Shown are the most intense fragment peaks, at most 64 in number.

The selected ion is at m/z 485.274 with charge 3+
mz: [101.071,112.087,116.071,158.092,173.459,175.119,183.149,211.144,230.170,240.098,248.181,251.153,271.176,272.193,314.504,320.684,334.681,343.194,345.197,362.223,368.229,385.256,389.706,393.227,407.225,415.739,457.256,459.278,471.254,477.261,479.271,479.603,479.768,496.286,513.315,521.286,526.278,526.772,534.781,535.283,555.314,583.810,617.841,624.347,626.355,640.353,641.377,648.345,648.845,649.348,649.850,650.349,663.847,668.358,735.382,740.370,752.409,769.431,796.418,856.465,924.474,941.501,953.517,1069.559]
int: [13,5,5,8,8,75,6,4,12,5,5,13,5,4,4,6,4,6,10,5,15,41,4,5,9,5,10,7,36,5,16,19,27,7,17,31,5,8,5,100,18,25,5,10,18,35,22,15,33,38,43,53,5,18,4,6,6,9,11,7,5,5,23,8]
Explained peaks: 175.119 y1 +R, 385.256 y3 +PL, 513.315 y4 +Q, 641.377 y5 +Q, 769.431 y6 +Q, 856.465 y7 +S, 953.517 y8 +P, 477.261 y8^2, 555.314 y9^2 +R, 345.197 b1 +[TMT6plex]-D, 251.153 b2^2 +R, 343.194 b4^2 +PS, 407.225 b5^2 +Q, 941.501 b6 +Q, 471.254 b6^2, 1069.559 b7 +Q, 535.283 b7^2, 583.810 b8^2 +P, 640.353 b9^2 +L, 158.092 y1-NH3, 271.176 y2-NH3, 368.229 y3-NH3, 496.286 y4-NH3, 624.347 y5-NH3, 752.409 y6-NH3, 668.358 b4-NH3, 334.681 b4-NH3^2, 796.418 b5-NH3, 924.474 b6-NH3, 526.278 b7-H2O^2, 526.772 b7-NH3^2, 479.271 precursor-H2O^3, 479.603 precursor-NH3^3, 183.149 PL-CO internal, 211.144 PL internal, 101.071 imm(Q), 112.087 imm(R-NH3), 230.170 tag ion
Suggested sequence: [TMT6plex]-DRPSQQQPLR
Confidence: near certain, 99%
Competing matches: none close
Molecular formula: C58[13C]4H105N20[15N]O19; Monoisotopic mass: 1452.8000 Da; Intensity explained: 64%; Backbone bonds with an ion: 9 of 9; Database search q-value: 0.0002; Taxon: Homo sapiens; Precursor neutral mass: 1452.800 Da; Order not shown by the fragments: none

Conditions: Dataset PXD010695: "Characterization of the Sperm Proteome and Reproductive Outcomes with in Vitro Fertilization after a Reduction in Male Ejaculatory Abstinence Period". In terms of species, the sample is from Homo sapiens. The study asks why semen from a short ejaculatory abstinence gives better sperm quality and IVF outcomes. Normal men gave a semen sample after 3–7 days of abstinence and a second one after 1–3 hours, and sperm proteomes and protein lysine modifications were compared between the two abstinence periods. Recorded for this sample: material: sperm from semen; clinical group: normal. Proteins were digested with trypsin. Mass spectrometer: Orbitrap Fusion. Fragmentation method: HCD.